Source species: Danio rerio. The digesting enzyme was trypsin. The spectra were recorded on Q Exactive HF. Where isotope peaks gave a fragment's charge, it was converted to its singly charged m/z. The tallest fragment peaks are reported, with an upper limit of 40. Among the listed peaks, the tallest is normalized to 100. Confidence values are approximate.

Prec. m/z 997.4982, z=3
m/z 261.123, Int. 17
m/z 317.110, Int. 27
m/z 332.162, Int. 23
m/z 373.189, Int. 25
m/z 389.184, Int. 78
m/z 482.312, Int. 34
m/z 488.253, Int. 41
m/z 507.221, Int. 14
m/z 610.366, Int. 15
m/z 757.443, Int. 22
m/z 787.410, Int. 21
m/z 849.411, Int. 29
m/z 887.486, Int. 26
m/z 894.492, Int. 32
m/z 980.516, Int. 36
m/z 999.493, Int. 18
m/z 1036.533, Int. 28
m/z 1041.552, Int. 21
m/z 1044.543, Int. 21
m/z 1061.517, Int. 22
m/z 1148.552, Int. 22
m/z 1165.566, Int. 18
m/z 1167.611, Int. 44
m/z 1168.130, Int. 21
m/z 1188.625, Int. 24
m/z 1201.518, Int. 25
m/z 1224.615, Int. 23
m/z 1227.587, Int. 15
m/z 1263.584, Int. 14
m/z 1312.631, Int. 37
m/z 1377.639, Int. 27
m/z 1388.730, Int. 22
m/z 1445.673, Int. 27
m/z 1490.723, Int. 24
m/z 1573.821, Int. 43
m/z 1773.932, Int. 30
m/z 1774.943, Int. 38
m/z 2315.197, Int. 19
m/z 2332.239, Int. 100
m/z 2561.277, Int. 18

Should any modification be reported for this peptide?
None to report.

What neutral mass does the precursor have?
The neutral mass is 2989.473 Da, from (m/z − 1.00728) × 3.

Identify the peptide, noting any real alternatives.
{"SDNLDNPFQSVSLGQSLFFHFQPLPR": 0.99}

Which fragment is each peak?
y4 482.312 | y5 610.366 | y6 757.443 | y7 894.492 | y8 1041.552 | y9 1188.625 | y11 1388.730 | y13 1573.821 | y13²⁺ 787.410 | y15 1773.932 | y15²⁺ 887.486 | y17²⁺ 980.516 | y18²⁺ 1044.543 | y20 2332.239 | y22 2561.277 | b3 317.110 | y20-NH3 2315.197 | y15 M+1 1774.943

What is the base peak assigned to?
m/z 2332.239 is assigned as y20, that is, the last 20 residues (PFQSVSLGQSLFFHFQPLPR), charge 1+.